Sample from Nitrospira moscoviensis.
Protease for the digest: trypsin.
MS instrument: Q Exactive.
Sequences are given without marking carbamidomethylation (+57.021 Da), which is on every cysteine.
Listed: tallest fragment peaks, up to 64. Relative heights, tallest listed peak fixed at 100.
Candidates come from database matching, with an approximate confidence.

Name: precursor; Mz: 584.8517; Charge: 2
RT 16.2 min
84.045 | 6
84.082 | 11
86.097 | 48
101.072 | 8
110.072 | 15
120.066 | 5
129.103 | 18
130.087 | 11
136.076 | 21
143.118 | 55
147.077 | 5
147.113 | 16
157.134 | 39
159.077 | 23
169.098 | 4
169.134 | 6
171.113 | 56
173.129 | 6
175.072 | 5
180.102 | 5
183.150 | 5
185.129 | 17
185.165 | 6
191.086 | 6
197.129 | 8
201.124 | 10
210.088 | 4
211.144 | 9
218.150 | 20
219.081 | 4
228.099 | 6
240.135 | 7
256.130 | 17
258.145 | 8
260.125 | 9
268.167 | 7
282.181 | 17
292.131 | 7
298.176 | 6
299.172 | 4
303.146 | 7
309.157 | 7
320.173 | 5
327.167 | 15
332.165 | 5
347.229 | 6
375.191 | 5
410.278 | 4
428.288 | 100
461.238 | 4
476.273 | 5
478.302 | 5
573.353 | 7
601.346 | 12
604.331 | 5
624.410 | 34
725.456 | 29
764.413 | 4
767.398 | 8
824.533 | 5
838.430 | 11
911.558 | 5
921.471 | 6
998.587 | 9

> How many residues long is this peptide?
12 residues in total.

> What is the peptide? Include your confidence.
* VASSVTPVPLAK (firm)

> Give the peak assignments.
428.288 = y4+ | 171.113 = b2+ | 143.118 = a2+ | 86.097 = immonium L/I | 157.134 = int LA-CO | 624.410 = y6+ | 725.456 = y7+ | 159.077 = int AS | 218.150 = y2+ | 129.103 = y1-H2O+ | 282.181 = int PLA | 185.129 = int LA | 147.113 = y1+ | 327.167 = b4-H2O+ | 84.082 = immonium K-NH3 | 130.087 = y1-NH3+ | 201.124 = y2-NH3+ | 211.144 = int PL | 998.587 = y10+ | 258.145 = b3+ | 197.129 = int PV | 240.135 = b3-H2O+ | 169.134 = int PV-CO | 298.176 = int VTP | 824.533 = y8+ | 183.150 = int PL-CO | 911.558 = y9+ | 175.072 = int SS | 147.077 = int SS-CO | 375.191 = int SSVT | 478.302 = int PVPLA | 410.278 = y4-H2O+

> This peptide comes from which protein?
Uncharacterized protein (NITMOv2_4221, A0A0K2GI29), residues 156 to 167.

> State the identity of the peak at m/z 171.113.
m/z 171.113 is b2+: the first 2 residues (VA), charge 1+.

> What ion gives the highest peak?
The annotation at m/z 428.288 is y4+, which stands for the last 4 residues (PLAK), charge 1+.

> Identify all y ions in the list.
y1, y2, y4, y6, y7, y8, y9 and y10.